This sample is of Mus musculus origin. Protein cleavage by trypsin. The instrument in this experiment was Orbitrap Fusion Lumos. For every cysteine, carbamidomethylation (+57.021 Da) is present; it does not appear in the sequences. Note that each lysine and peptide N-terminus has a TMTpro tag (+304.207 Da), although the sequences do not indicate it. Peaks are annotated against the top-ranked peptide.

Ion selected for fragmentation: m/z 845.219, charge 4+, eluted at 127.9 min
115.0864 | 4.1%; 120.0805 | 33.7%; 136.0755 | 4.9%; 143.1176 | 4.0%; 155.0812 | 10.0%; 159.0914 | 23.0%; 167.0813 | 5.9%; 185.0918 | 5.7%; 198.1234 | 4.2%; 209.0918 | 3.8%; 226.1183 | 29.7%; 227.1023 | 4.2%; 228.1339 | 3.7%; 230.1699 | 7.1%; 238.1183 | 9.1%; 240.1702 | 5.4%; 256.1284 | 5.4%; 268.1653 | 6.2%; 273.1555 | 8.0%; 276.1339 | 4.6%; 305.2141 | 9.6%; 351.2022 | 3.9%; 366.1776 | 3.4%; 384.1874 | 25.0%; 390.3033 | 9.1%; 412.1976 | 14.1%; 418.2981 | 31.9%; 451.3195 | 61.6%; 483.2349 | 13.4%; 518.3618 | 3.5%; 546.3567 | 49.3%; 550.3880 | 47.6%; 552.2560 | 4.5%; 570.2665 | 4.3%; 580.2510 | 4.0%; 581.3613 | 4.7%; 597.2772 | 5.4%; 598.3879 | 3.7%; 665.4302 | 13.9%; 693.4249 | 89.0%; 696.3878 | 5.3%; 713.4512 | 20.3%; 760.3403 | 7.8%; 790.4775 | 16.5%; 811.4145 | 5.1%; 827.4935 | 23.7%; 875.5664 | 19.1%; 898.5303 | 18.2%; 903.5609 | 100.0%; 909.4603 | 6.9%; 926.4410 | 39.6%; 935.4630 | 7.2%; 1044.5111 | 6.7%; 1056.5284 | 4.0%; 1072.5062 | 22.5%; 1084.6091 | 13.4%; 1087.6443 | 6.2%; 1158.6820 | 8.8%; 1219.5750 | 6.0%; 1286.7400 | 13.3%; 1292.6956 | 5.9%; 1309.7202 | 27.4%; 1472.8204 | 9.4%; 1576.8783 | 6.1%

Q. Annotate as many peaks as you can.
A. 451.32 y1+ +K, 550.39 y2+ +V, 713.45 y3+ +Y, 827.49 y4+ +N, 898.53 y5+ +A, 1084.61 y6+ +W, 1309.72 y8+ +PQ, 1576.88 y11+ +PGI, 418.30 b1+ +L, 546.36 b2+ +Q, 693.42 b3+ +F, 790.48 b4+ +P, 903.56 b5+ +L, 1087.64 b7+ +PS, 1158.68 b8+ +A, 1286.74 b9+ +Q, 1472.82 b10+ +W, 1292.70 y8-NH3+, 390.30 a1+, 518.36 a2+, 665.43 a3+, 875.57 a5+, 155.08 internal PG, 167.08 internal PS-H2O, 185.09 internal PS, 198.12 internal PQ-CO, 209.09 internal EP-H2O, 226.12 internal PQ, 227.10 internal EP, 238.12 internal PSA-H2O, 256.13 internal PSA, 268.17 internal PGI, 276.13 internal QF, 384.19 internal PSAQ, 412.20 internal PQW, 483.23 internal PQWA, 570.27 internal PSAQW, 597.28 internal PQWAN, 760.34 internal PQWANY, 120.08 immonium F, 136.08 immonium Y, 159.09 immonium W, 305.21 tag ion

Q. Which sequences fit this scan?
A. LQFPLPSAQWSLEPGIPQWANYVK (near certain)

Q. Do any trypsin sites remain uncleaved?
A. It has none.

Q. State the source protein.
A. Galactokinase (Galk1, Q9R0N0), residues 88 to 111.

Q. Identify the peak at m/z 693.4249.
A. Ion b3+ is the peak at m/z 693.4249: the first 3 residues (LQF), charge 1+.

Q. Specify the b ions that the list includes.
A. b1, b2, b3, b4, b5, b7, b8, b9 and b10.